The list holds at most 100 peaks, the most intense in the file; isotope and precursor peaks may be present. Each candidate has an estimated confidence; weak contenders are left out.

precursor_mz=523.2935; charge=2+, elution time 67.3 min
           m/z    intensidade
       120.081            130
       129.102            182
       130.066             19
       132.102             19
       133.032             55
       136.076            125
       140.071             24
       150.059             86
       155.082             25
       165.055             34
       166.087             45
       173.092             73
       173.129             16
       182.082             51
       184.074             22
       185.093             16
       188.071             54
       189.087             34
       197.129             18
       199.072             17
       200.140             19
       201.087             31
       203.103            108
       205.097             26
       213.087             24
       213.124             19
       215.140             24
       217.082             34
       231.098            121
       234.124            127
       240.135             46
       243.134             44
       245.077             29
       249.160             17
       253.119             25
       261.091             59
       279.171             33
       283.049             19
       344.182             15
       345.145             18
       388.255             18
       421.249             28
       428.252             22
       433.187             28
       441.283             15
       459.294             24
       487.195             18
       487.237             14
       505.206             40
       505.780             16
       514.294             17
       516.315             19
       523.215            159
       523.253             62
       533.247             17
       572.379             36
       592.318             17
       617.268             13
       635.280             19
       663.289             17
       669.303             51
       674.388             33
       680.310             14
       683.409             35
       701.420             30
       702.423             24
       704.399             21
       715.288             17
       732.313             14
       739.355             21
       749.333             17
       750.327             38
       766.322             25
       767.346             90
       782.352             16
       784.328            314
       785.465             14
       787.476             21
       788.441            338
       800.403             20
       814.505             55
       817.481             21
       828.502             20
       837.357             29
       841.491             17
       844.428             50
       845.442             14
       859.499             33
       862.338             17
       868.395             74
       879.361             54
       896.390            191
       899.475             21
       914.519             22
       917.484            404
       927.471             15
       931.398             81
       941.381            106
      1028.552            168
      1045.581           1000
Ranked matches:
* KEGGIRSLW: 0.98
Modifications: none | Chemical formula: C47H76N14O13 | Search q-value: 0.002 | Species: Homo sapiens | Precursor neutral mass: 1044.572 Da | Residues whose order the peaks leave open: G3-L8
Fragment ions: 205.097 -> y(1), 240.135 -> b(2)-18, 421.249 -> b(8)^2+, 788.441 -> y(7), 841.491 -> b(8), 899.475 -> y(8)-18, 917.484 -> y(8), 1045.581 -> precursor

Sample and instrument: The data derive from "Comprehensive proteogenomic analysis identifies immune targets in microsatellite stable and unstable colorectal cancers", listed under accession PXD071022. Source organism: Homo sapiens. The sample: material: primary tumor tissue (sigmoid colon); clinical group: colon adenocarcinoma; extract: HLA class I peptides (W6/32 immunoprecipitation). The experiment did not involve protease digestion of the sample. Analysis was carried out on Orbitrap Ascend.